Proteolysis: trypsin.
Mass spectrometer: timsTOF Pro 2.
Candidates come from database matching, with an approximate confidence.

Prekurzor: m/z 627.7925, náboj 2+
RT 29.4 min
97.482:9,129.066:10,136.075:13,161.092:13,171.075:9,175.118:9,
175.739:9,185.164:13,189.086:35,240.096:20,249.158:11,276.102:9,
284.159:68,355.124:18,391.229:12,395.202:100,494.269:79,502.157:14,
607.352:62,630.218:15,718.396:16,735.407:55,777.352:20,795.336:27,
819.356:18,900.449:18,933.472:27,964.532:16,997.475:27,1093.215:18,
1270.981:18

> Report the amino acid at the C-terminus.
Arginine, symbol R.

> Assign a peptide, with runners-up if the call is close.
EQDM[+15.9949]QIVGYR, confident

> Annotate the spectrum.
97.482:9 n/a,129.066:10 n/a,136.075:13 imm Y,161.092:13 n/a,171.075:9 n/a,175.118:9 y1,
175.739:9 n/a,185.164:13 n/a,189.086:35 n/a,240.096:20 b2-H2O,249.158:11 n/a,276.102:9 int. M[+15.9949]Q,
284.159:68 n/a,355.124:18 b3-H2O,391.229:12 n/a,395.202:100 y3,494.269:79 y4,502.157:14 b4-H2O,
607.352:62 y5,630.218:15 b5-H2O,718.396:16 n/a,735.407:55 y6,777.352:20 n/a,795.336:27 n/a,
819.356:18 n/a,900.449:18 n/a,933.472:27 y8-CH4SO,964.532:16 n/a,997.475:27 y8,1093.215:18 n/a,
1270.981:18 n/a

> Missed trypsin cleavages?
No.

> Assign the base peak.
The signal at m/z 395.202 is annotated y3: the last 3 residues (GYR), charge 1+.

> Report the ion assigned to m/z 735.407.
The signal at m/z 735.407 corresponds to y6, namely the last 6 residues (QIVGYR), charge 1+.